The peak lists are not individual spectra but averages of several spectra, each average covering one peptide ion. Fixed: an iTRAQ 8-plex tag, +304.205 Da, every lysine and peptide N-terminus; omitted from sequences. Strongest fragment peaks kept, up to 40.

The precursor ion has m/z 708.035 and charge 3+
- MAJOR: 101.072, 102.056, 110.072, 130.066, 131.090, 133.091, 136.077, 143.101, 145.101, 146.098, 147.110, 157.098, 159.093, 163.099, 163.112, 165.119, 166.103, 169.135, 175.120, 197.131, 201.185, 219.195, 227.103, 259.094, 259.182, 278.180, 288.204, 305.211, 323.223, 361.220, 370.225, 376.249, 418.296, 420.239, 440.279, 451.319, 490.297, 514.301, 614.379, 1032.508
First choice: LHTTFWPEEYPEIR [strong, 90%]
Modified residues: only the fixed ones; Chemical formula: C93[13C]7H144N23[15N]O27; Explained intensity: 36%; Residues the ladder does not order: T3-W6, P7-Y10, P11-E12
Peaks accounted for: 110.07 is imm(H), 159.09 is imm(W), 175.12 is y1, 1032.51 is y8, 418.30 is b1, 370.23 is b4-H2O++, 136.08 is imm(Y), 288.20 is y2, 305.21 is whole tag, 278.18 is b2++, 514.30 is y4, 102.06 is imm(E)

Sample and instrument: Source species: Escherichia coli. Peptides were fragmented with HCD.